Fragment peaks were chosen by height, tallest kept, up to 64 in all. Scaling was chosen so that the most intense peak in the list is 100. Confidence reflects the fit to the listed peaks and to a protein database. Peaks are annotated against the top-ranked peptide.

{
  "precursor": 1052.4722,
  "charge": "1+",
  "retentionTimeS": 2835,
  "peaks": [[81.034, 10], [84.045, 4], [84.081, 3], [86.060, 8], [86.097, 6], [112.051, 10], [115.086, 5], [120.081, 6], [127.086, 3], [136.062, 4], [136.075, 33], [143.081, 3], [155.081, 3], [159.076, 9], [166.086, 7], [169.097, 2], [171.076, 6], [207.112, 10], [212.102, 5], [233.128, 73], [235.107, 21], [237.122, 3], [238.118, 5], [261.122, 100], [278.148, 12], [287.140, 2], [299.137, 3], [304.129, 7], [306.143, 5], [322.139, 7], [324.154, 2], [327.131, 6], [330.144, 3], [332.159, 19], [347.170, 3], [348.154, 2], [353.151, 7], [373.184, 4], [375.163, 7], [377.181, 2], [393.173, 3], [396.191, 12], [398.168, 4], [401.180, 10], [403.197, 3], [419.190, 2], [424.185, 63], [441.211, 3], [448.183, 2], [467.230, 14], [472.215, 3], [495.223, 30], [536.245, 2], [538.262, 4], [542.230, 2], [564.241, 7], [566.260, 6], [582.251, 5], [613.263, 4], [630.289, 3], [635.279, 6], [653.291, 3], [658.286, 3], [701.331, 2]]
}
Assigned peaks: 166.086 y(1)+ | 237.122 y(2)+ | 324.154 y(3)+ | 235.107 b(2)+ | 332.159 b(3)+ | 495.223 b(4)+ | 658.286 b(5)+ | 306.143 y(3)-H2O+ | 377.181 y(4)-H2O+ | 207.112 a(2)+ | 467.230 a(4)+ | 630.289 a(5)+ | 304.129 internal-YAS-H2O | 322.139 internal-YAS | 393.173 internal-YASA | 398.168 internal-YYA | 424.185 internal-YPY | 582.251 internal-PYYAS | 653.291 internal-PYYASA | 120.081 immonium F | 136.075 immonium Y
Assignment: AYPYYASAF (99%)
Modifications: none; Error: -0.2 ppm; Share of listed intensity explained: 40%; Backbone bonds with an ion: 7 of 8; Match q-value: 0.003; Protein: Dolichyl-diphosphooligosaccharide--protein glycosyltransferase 48 kDa subunit (DDOST, P39656); Protein positions: 425-433

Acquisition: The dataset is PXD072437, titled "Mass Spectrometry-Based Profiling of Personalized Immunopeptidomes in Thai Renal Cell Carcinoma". Sample: Homo sapiens. Immunopeptidomes of renal cell carcinoma tumours from 13 patients were profiled to find tumour-specific HLA class I ligands and neoantigens. Patient exome sequencing gave personalised protein databases. Peptides were identified by database search and de novo sequencing, and each tumour's peptides were fractionated and run as a fraction series. Recorded for this sample: material: kidney tumour tissue; clinical group: renal cell carcinoma; extract: HLA class I immunopeptides (W6/32 immunoprecipitation); fraction: 5. The analysis was done without digesting the sample with a protease. The peptides were measured on Q Exactive HF.